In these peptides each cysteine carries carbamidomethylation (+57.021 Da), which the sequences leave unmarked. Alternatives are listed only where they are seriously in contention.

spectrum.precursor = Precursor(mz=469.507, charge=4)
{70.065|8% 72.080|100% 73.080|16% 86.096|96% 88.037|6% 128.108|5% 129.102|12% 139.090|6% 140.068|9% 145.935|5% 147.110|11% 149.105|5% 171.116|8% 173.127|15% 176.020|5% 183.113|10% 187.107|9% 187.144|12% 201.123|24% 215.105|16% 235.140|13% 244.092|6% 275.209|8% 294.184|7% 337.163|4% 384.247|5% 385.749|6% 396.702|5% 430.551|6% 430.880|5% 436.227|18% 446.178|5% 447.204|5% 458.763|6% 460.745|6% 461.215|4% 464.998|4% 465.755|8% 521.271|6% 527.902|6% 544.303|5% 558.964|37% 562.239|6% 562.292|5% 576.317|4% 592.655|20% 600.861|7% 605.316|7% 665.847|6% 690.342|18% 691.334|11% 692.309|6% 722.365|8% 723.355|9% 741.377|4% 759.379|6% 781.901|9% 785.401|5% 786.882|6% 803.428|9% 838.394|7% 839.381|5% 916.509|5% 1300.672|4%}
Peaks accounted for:
147.110  y1
275.209  y2
690.342  y7
803.428  y8
916.509  y9
458.763  y9^2
521.271  y15^3
558.964  y16^3
592.655  y17^3
201.123  b2
759.379  b7
129.102  y1-H2O
187.107  y3-NH3^2
337.163  y7-NH3^2
785.401  y8-H2O
183.113  b2-H2O
741.377  b7-H2O
173.127  a2
464.998  prec-H2O^4
244.092  int(DGA)
72.080  V immonium
86.096  L/I immonium
Leading candidate: VTISKDDTVILDGAGDKK
Match confidence: confident, 99%
Mods: none; Formula: C80H139N21O30; Monoisotopic mass: 1873.9997 Da; Explained intensity: 58%; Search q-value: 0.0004; Residues whose order the peaks leave open: S4-D7, T8-V9, D12-D16

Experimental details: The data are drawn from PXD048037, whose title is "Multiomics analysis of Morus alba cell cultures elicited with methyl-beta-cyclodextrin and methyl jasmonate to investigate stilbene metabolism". The sample originates from Morus alba. Recorded for this sample: material: suspension culture cells; extract: total protein, phenol extraction, tryptic digest. Proteins were subjected to digestion with trypsin. Instrument used: 6550 iFunnel Q-TOF LC/MS. Fragmentation used: CID.